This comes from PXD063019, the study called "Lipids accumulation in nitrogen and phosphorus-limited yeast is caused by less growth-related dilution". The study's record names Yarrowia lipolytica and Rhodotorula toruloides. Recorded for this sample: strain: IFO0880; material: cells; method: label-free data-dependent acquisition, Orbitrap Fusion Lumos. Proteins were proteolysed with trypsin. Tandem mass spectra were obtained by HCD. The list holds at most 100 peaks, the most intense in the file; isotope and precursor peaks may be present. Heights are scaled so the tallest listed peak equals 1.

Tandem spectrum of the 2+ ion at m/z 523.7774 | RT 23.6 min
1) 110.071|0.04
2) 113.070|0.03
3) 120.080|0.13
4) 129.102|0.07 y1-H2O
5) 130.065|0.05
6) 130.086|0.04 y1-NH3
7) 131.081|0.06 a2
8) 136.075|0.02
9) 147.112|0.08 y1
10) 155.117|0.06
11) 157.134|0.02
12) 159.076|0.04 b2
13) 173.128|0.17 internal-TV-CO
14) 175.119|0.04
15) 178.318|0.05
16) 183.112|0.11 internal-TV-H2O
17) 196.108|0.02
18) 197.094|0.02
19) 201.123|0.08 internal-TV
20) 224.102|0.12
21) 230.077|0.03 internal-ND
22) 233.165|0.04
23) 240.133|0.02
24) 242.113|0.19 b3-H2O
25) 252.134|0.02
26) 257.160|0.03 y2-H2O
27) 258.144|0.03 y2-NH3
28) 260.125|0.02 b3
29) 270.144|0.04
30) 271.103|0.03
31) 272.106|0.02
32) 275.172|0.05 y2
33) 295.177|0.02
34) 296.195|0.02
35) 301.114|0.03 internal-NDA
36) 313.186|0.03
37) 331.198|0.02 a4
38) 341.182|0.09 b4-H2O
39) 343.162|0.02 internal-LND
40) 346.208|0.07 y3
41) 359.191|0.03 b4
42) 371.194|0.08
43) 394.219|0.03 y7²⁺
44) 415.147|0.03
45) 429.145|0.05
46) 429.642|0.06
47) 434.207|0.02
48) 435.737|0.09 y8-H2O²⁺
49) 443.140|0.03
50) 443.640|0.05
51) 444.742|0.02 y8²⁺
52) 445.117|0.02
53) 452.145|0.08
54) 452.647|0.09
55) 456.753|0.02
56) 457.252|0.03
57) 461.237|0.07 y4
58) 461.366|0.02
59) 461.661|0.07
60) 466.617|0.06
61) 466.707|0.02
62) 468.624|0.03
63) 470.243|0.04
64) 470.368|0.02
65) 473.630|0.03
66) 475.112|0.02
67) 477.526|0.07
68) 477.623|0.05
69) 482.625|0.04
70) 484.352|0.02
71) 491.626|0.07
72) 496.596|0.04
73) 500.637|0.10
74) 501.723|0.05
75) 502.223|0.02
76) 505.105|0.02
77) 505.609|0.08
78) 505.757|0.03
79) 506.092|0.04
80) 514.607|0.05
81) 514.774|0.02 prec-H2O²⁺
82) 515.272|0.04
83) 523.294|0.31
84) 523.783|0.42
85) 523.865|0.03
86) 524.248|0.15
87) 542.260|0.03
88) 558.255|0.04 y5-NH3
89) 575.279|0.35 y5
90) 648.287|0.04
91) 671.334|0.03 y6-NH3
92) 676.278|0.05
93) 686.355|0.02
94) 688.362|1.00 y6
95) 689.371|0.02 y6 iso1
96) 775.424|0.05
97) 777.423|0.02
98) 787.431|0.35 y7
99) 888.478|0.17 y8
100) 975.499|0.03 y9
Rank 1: ASTVLNDAQK - 99%
PTMs: none; Elemental formula: C43H75N13O17; Monoisotopic mass: 1045.5404 Da; Intensity explained: 49%; Bond coverage: 9 of 9; Measured neutral mass: 1045.540 Da